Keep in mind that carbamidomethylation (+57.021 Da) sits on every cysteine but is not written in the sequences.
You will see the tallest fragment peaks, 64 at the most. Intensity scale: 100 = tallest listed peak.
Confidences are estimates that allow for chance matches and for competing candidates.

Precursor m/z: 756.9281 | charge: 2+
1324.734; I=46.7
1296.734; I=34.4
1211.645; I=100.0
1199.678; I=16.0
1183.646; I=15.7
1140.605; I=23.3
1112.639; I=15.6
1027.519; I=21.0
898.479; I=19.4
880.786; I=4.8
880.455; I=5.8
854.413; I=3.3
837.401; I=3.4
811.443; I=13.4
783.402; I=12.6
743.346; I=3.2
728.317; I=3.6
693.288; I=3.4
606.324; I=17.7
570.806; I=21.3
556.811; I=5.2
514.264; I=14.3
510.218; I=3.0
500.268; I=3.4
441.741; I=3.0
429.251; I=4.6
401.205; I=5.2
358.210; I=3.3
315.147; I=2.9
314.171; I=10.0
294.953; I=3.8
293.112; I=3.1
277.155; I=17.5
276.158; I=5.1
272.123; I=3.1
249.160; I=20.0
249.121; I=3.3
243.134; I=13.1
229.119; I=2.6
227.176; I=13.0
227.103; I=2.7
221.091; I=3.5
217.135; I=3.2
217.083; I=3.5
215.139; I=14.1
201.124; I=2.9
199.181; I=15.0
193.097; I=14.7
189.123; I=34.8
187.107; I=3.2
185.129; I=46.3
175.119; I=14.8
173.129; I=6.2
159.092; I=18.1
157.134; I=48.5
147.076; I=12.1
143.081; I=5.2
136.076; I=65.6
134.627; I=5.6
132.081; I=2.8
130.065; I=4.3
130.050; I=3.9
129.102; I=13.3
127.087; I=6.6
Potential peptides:
1. ALESPERPFLAILG | 99%
Monoisotopic mass: 1511.8348 Da
Intensity explained: 64%
Specificity: one end was not made by the enzyme
Peak annotations:
* 189.123 = y2
* 1112.639 = y10
* 1199.678 = y11
* 185.129 = b2
* 314.171 = b3
* 401.205 = b4
* 783.402 = b7
* 880.455 = b8
* 1027.519 = b9
* 514.264 = b9++
* 1140.605 = b10
* 570.806 = b10++
* 1211.645 = b11
* 606.324 = b11++
* 1324.734 = b12
* 157.134 = a2
* 1183.646 = a11
* 1296.734 = a12
* 199.181 = int. IL-CO
* 215.139 = int. LE-CO
* 217.083 = int. ES
* 227.103 = int. PE
* 227.176 = int. IL
* 243.134 = int. LE
* 358.210 = int. PFL
* 429.251 = int. PFLA

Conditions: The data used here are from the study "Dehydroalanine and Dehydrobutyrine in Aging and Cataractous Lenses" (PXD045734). Derived from Homo sapiens. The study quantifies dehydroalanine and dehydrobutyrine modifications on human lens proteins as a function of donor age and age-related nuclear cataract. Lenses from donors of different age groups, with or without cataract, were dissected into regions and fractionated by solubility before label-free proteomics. The sample: material: lens fiber cells; extract: urea-insoluble fraction; lens region: cortex. The peptides result from digestion with trypsin. The mass spectrometer used was Q Exactive, with HCD as the fragmentation method.